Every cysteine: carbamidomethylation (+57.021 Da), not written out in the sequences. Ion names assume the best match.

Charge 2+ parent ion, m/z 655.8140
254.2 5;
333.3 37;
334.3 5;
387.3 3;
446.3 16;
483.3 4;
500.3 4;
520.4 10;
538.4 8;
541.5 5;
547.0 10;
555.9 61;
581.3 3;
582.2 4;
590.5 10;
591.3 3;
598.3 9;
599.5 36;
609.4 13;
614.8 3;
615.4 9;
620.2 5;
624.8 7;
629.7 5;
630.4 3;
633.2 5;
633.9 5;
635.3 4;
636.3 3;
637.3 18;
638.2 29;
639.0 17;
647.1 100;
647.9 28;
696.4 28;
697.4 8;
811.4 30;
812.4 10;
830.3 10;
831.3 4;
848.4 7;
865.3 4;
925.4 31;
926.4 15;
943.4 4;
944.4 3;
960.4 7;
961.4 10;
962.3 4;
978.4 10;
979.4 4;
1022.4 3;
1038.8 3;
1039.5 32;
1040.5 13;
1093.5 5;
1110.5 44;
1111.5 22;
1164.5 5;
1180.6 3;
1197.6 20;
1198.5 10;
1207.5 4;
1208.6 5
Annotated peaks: 254.2 [b3-H2O], 333.3 [y3], 446.3 [y4], 483.3 [b5-NH3], 500.3 [b5], 520.4 [y9(2+)], 547.0 [y10-H2O(2+)], 555.9 [y10(2+)], 590.5 [y11-H2O(2+)], 598.3 [b6-NH3], 599.5 [y11(2+)], 609.4 [y5], 615.4 [b6], 647.1 [precursor-H2O(2+)], 696.4 [y6], 697.4 [y6 M+1], 811.4 [y7], 812.4 [y7 M+1], 848.4 [b8-NH3], 865.3 [b8], 925.4 [y8], 926.4 [y8 M+1], 960.4 [b9-H2O], 961.4 [b9-NH3], 962.3 [b9-NH3 M+1], 978.4 [b9], 979.4 [b9 M+1], 1022.4 [y9-NH3], 1039.5 [y9], 1040.5 [y9 M+1], 1093.5 [y10-NH3], 1110.5 [y10], 1111.5 [y10 M+1], 1164.5 [b11], 1180.6 [y11-NH3], 1197.6 [y11], 1198.5 [y11 M+1]
Best candidate: ISANNDSYIGEK (secure)
Formula: C55H87N15O22
Theoretical neutral mass: 1309.6150 Da
Precursor error: -1.2 ppm
Explained intensity: 77%
Protein's organism: Borreliella burgdorferi

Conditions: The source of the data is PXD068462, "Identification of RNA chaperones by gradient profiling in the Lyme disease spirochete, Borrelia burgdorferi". This sample is of Borreliella burgdorferi origin. Sample details: run type: fraction series; strain: B31-5A4; material: cell lysate; medium: BSK-II medium; extract: glycerol gradient 10-40% fraction; fraction: fraction 7. The peptides come from proteins digested with trypsin. Recorded with CID fragmentation (instrument: LTQ Orbitrap Velos). Fragment m/z values are accurate only to about 0.5.